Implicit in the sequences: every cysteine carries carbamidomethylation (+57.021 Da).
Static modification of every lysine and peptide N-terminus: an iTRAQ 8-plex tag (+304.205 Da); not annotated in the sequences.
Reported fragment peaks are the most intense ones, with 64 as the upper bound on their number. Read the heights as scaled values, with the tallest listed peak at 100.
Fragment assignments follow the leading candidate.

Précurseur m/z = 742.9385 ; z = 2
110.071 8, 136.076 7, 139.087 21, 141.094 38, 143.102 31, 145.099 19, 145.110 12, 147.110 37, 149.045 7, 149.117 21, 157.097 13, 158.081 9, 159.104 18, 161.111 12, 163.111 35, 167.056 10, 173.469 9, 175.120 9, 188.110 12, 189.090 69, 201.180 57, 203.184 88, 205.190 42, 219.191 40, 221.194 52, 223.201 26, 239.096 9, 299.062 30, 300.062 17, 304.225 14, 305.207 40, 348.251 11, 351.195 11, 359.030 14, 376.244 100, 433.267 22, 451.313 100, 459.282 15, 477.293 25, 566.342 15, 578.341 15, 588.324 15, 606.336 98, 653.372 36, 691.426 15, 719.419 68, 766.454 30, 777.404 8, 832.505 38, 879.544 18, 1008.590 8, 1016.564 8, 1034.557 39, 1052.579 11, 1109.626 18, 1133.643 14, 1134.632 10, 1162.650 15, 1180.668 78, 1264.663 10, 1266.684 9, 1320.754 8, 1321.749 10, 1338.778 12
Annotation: 348.25 a_1 | 376.24 b_1 | 451.31 y_1 | 459.28 b_2-H2O | 477.29 b_2 | 566.34 y_2 | 578.34 a_3 | 588.32 b_3-H2O | 606.34 b_3 | 653.37 y_3 | 691.43 a_4 | 719.42 b_4 | 766.45 y_4 | 832.51 b_5 | 879.54 y_5 | 1008.59 y_6 | 1034.56 b_7 | 1109.63 y_7
Leading candidate: ATEILSDK (0.99)
Mods: only the fixed ones
Theoretical neutral mass: 1483.8707 Da
Matched intensity: 39%
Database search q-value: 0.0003
Measured neutral mass: 1483.862 Da
Stretches of unproven order: none

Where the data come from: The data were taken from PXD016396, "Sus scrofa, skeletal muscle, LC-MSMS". Material from Sus scrofa domesticus was analysed. Peptides were generated by digestion with trypsin. Tandem mass spectra were obtained on Orbitrap Fusion by means of HCD fragmentation.